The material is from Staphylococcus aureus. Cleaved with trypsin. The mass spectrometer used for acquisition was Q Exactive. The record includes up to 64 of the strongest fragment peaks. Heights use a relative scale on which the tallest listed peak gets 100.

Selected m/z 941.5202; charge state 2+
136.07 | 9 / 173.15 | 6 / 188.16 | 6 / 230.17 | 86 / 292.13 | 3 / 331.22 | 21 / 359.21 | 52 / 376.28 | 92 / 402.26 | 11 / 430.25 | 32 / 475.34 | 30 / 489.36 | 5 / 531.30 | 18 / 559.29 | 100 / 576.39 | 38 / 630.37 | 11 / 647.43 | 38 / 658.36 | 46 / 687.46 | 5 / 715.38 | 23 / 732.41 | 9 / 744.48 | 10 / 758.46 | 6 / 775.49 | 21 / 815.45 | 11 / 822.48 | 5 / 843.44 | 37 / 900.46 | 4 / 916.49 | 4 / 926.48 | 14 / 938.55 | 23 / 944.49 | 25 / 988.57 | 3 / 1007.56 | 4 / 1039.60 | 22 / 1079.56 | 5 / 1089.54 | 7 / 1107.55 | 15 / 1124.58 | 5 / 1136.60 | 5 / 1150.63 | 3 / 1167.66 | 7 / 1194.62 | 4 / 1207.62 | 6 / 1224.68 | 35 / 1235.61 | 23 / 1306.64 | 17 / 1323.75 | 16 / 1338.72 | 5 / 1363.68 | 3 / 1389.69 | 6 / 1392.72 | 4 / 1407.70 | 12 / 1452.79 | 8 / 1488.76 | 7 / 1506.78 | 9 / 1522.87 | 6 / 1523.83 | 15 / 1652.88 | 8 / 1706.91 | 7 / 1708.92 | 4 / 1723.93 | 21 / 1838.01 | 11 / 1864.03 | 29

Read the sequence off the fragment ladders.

With m/z 941.5202 and charge 2+, the precursor has a neutral mass of 1881.026 Da.

From a start of water plus a proton (19.018), the y ions read from the C-terminal end:
y1 376.28: +357.26 = K(+229.16)
y2 475.34: +99.06 = V
y3 576.39: +101.05 = T
y4 647.43: +71.04 = A
y5 775.49: +128.06 = Q
y6 938.55: +163.06 = Y
y7 1039.60: +101.05 = T
y8 1167.66: +128.06 = Q
y9 1224.68: +57.02 = G
y10 1323.75: +99.07 = V
y11 1452.79: +129.04 = E
y12 1523.83: +71.04 = A
From the final y ion to the full peptide (MH+): 358.20 = E with the terminal +229.16

Here is the b series, read from the N-terminus and starting from a proton (1.007):
b1 359.21: +358.20 = E with the terminal +229.16
b2 430.25: +71.04 = A
b3 559.29: +129.04 = E
b4 658.36: +99.07 = V
b5 715.38: +57.02 = G
b6 843.44: +128.06 = Q
b7 944.49: +101.05 = T
b8 1107.55: +163.06 = Y
b9 1235.61: +128.06 = Q
b10 1306.64: +71.03 = A
b11 1407.70: +101.06 = T
Subtracting water and the last b ion from MH+: 456.32 = possibly K(+229.16) + V (order not shown)

(tmt)-EAEVGQTYQATVK(tmt) matches; calculated mass 1881.025 Da.

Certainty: high, 99%
Fragment ions: 136.07 (imm(Y)) | 230.17 (tag ion) | 292.13 (int(YQ)) | 331.22 (a(1)) | 359.21 (b(1)) | 376.28 (y(1)) | 402.26 (a(2)) | 430.25 (b(2)) | 475.34 (y(2)) | 531.30 (a(3)) | 559.29 (b(3)) | 576.39 (y(3)) | 630.37 (a(4)) | 647.43 (y(4)) | 658.36 (b(4)) | 715.38 (b(5)) | 758.46 (y(5)-NH3) | 775.49 (y(5)) | 815.45 (a(6)) | 843.44 (b(6)) | 916.49 (a(7)) | 926.48 (b(7)-H2O) | 938.55 (y(6)) | 944.49 (b(7)) | 1039.60 (y(7)) | 1079.56 (a(8)) | 1089.54 (b(8)-H2O) | 1107.55 (b(8)) | 1150.63 (y(8)-NH3) | 1167.66 (y(8)) | 1207.62 (a(9)) | 1224.68 (y(9)) | 1235.61 (b(9)) | 1306.64 (b(10)) | 1323.75 (y(10)) | 1389.69 (b(11)-H2O) | 1407.70 (b(11)) | 1452.79 (y(11)) | 1488.76 (b(12)-H2O) | 1523.83 (y(12))